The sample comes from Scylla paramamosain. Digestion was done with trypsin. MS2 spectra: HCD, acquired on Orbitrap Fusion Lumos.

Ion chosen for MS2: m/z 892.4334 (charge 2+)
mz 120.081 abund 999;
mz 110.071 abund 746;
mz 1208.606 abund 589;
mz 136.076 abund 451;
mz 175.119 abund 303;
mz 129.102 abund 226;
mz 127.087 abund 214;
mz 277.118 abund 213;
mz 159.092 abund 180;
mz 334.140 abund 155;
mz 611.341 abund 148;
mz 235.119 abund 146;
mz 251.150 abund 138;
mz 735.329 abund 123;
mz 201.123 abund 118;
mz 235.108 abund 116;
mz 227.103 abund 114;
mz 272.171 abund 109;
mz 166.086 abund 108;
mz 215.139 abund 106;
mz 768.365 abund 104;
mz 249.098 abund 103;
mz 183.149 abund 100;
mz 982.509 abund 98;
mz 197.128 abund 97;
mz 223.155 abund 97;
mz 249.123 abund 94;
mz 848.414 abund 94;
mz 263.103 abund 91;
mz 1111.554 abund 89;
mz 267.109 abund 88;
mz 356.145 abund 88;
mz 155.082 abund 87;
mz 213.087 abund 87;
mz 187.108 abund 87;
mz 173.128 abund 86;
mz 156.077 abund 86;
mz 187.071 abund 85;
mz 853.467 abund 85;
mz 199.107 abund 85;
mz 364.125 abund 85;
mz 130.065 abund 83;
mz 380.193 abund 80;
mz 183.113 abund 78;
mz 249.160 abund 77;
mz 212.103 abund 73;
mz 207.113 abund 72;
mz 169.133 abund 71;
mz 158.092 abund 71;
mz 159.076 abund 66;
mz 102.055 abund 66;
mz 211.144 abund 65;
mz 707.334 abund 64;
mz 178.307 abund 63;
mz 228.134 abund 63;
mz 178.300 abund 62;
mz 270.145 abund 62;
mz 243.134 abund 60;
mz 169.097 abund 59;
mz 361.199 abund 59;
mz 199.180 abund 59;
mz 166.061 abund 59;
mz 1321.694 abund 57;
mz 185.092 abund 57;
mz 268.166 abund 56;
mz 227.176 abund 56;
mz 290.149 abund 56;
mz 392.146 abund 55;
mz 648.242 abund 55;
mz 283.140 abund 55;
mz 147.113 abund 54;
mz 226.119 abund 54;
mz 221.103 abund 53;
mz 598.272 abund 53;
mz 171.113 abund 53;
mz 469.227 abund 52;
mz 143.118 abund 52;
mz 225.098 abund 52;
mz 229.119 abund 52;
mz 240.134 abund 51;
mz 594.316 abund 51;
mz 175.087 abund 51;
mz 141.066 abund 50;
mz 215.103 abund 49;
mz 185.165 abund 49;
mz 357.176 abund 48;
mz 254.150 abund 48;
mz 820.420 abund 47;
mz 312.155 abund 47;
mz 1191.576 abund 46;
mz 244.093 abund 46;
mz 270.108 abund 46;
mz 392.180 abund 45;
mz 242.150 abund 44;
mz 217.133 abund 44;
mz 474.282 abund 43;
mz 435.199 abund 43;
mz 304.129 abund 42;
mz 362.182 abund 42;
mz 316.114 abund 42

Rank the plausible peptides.
ADFEIPEELEHLWR
P(correct): 0.99
Alternatives: none found

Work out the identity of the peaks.
y1 = 175.119, y2 = 361.199, y3 = 474.282, y4 = 611.341, y6 = 853.467, y7 = 982.509, y8 = 1111.554, y9 = 1208.606, y10 = 1321.694, b2 = 187.071, b3 = 334.140, y1-17 = 158.092, y4-17 = 594.316, y9-17 = 1191.576, a2 = 159.076, PEE internal = 356.145, LEH-18 internal = 362.182, LEH internal = 380.193, DFE internal = 392.146, EIPE internal = 469.227, PEELE internal = 598.272, PEELEH internal = 735.329, imm(E) = 102.055, imm(H) = 110.071, imm(F) = 120.081, imm(W) = 159.092

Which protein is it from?
CLIC N-terminal domain-containing protein (O3P69_008440, A0AAW0SLK4), residues 257 to 270.